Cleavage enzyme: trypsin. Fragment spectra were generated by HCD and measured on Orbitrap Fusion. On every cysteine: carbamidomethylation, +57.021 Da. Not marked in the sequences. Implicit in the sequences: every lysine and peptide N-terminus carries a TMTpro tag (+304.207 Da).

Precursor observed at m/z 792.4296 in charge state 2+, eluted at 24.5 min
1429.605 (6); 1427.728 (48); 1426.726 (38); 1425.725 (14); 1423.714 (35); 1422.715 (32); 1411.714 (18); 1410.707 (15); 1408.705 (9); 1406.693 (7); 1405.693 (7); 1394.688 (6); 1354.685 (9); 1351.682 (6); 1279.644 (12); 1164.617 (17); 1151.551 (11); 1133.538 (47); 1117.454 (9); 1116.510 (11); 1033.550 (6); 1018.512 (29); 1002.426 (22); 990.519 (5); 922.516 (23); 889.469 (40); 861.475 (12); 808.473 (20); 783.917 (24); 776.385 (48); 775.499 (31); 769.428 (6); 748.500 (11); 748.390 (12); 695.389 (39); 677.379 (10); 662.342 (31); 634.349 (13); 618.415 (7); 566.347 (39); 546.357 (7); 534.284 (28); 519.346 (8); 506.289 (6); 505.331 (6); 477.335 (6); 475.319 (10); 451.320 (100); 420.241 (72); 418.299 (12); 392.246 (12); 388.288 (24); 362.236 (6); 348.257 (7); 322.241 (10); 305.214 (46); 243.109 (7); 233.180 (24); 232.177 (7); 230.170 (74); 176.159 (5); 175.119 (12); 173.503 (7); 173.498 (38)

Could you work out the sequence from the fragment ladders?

The precursor at m/z 792.4296, charge 2+, has a neutral mass of 1582.845 Da.

Start at 19.018 (water plus a proton) and follow the y series from the C-terminus:
y1 451.320: +432.302 = K(+304.21)
y2 566.347: +115.027 = D
y3 695.389: +129.042 = E
y4 808.473: +113.084 = L/I
y5 922.516: +114.043 = N
y7 1164.617: +242.101 = possibly N + Q
Last y -> MH+ (whole peptide): 419.23 = D with the terminal +304.21

b ions, from the N-terminus, starting at a proton (1.007):
b1 420.241: +419.234 = D with the terminal +304.21
b2 534.284: +114.043 = N
b3 662.342: +128.058 = Q
b4 776.385: +114.043 = N
b5 889.469: +113.084 = L/I
b6 1018.512: +129.043 = E
b7 1133.538: +115.026 = D
Gap from the last b ion to MH+ - H2O: 432.30 = K(+304.21)

DNQNLEDK is the matched peptide, and its calculated mass is 1582.845 Da. The steps do not tell L from I, so the letters chosen there are not shown by the ladders.

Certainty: confident
Ion assignments: 451.32 = y1, 566.35 = y2, 695.39 = y3, 808.47 = y4, 922.52 = y5, 1164.62 = y7, 420.24 = b1, 534.28 = b2, 662.34 = b3, 776.39 = b4, 889.47 = b5, 1018.51 = b6, 1133.54 = b7, 677.38 = y3-H2O, 1033.55 = y6-NH3, 1116.51 = b7-NH3, 392.25 = a1, 506.29 = a2, 634.35 = a3, 748.39 = a4, 861.48 = a5, 990.52 = a6, 783.92 = precursor-NH3^2, 243.11 = internal NQ, 305.21 = whole tag